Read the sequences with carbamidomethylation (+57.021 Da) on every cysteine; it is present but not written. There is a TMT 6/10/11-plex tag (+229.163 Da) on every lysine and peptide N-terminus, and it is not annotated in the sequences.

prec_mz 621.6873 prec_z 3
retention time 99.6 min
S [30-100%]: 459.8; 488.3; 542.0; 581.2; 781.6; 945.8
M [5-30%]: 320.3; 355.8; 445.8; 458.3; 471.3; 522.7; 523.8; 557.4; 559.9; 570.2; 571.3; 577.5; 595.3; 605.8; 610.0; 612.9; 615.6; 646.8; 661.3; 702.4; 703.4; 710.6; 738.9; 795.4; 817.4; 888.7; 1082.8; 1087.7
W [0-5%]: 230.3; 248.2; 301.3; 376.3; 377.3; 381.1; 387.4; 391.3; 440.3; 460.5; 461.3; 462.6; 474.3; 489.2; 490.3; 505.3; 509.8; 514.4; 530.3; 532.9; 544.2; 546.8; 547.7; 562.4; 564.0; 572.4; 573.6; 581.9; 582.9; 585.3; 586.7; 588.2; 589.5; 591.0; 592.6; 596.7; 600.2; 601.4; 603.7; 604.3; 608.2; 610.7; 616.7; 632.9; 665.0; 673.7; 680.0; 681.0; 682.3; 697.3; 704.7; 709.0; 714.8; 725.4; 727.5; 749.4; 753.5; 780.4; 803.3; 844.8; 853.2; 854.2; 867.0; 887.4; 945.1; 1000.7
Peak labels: 301.3 -> b1 | 387.4 -> y3 | 458.3 -> y4 | 459.8 -> b8(2+) | 488.3 -> b9(2+) | 542.0 -> y10(2+) | 577.5 -> y11(2+) | 581.2 -> b11(2+) | 612.9 -> y12(2+) | 646.8 -> b12(2+) | 702.4 -> y6 | 710.6 -> b6 | 738.9 -> b14(2+) | 781.6 -> b7 | 795.4 -> b15(2+) | 817.4 -> y7 | 888.7 -> y8 | 945.8 -> y9 | 1082.8 -> y10
Putative IDs: {"ALGAPAAHGADMIALVR": 0.99}
Modifications: only the fixed ones
Monoisotopic mass: 1862.0399 Da
Error: +0.1 ppm
Matched intensity: 61%
Backbone bonds with an ion: 12 of 16
Protein's organism: Paratrimastix pyriformis

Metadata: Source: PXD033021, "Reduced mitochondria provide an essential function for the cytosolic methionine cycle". Organism: Paratrimastix pyriformis. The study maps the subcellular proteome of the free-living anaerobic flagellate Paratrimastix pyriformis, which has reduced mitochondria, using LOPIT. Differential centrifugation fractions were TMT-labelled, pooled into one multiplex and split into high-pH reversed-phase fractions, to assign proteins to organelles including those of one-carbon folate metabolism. Recorded for this sample: material: cells; tmt channels: differential centrifugation subcellular fractions (LOPIT). Proteolysis: trypsin. MS2 spectra: CID, acquired on Orbitrap Fusion. Fragments were measured at unit resolution, so match them within 0.5 m/z.